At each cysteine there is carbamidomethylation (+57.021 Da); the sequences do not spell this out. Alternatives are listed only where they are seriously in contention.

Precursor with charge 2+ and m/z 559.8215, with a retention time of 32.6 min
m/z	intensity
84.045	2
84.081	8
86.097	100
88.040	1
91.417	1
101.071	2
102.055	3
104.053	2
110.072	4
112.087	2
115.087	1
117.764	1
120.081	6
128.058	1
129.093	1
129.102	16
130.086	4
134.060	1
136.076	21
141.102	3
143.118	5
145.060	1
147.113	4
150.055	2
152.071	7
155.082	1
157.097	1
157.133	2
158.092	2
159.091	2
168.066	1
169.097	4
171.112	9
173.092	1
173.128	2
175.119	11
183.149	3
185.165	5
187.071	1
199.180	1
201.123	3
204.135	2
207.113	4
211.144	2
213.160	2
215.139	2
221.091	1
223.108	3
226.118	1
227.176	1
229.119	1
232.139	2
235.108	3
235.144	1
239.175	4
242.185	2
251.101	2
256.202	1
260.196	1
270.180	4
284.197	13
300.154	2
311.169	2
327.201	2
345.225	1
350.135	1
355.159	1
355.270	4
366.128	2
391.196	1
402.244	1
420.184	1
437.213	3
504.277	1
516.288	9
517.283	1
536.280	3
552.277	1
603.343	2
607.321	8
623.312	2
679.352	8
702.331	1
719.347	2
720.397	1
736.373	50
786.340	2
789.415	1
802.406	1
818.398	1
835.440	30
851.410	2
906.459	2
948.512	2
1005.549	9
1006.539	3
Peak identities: {"175.119": "y1+ +R", "232.139": "y2+ +G", "345.225": "y3+ +L", "516.288": "y5+ +GN", "679.352": "y6+ +Y", "736.373": "y7+ +G", "835.440": "y8+ +V", "1005.549": "y10+ +GI", "171.112": "b2+ +IG", "284.197": "b3+ +I", "158.092": "y1-NH3+", "719.347": "y7-NH3+", "143.118": "a2+", "256.202": "a3+", "129.102": "internal VG-CO", "157.097": "internal VG", "185.165": "internal IV-CO", "213.160": "internal IV", "221.091": "internal GY", "270.180": "internal GIV", "327.201": "internal GIVG", "86.097": "immonium L/I", "112.087": "immonium R-NH3", "136.076": "immonium Y"}
Call: IGIVGYGNLGR [99%]
Mass error: +3.6 ppm
Intensity explained: 65%
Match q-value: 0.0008
From protein: Meso-diaminopimelate D-dehydrogenase (HMP0721_2253, E6MJR8)
Position in protein: 5-15
Species: Pseudoramibacter alactolyticus
Order taken from the database: G7-N8

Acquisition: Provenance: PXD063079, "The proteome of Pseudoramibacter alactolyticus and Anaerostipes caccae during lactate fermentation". Organisms in this study: Anaerostipes caccae and Pseudoramibacter alactolyticus. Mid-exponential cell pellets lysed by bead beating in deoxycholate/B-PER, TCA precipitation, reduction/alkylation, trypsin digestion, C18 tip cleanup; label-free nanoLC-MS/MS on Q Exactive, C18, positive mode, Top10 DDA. Sample conditions: material: cells; time: mid-exponential phase. Proteins were proteolysed with trypsin. Data were collected with HCD fragmentation on Q Exactive.